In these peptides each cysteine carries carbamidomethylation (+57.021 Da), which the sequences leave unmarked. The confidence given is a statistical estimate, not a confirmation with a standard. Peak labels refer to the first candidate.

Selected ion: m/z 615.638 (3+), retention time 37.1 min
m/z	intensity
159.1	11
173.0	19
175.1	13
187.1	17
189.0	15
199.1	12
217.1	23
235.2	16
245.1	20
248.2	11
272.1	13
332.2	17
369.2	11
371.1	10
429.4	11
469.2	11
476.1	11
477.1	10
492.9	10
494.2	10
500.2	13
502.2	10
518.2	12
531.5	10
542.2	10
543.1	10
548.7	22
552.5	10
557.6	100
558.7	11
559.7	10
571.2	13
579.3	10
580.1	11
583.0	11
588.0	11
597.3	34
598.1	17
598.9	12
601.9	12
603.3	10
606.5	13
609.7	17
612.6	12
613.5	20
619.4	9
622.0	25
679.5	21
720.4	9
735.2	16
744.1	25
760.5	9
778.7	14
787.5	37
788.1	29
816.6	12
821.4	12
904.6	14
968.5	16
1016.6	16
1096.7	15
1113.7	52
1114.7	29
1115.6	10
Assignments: y2 (248.2) | y7 (816.6) | y9 (1016.6) | y10 (1113.7) | y10²⁺ (557.6) | y12²⁺ (679.5) | y13²⁺ (744.1) | y14²⁺ (787.5) | b2 (173.0) | b3 (272.1) | y5 or b6 (603.3) | b12²⁺ or y11²⁺ (622.0) | y10 13C (1114.7)
First choice: GDVSEDEPSLGRLNQTK
Est. probability: 0.99
Not ruled out: none close
Elemental formula: C75H125N23O31; Calculated monoisotopic mass: 1843.8912 Da; Observed mass: 1843.892 Da; Residues whose order the peaks leave open: G1-D2, D6-E7, S9-L10, G11-Q15, T16-K17

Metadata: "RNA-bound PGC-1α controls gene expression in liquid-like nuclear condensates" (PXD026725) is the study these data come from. Sample organism: Mus musculus. Proteins were cut into peptides with trypsin. Fragment m/z values are accurate only to about 0.5.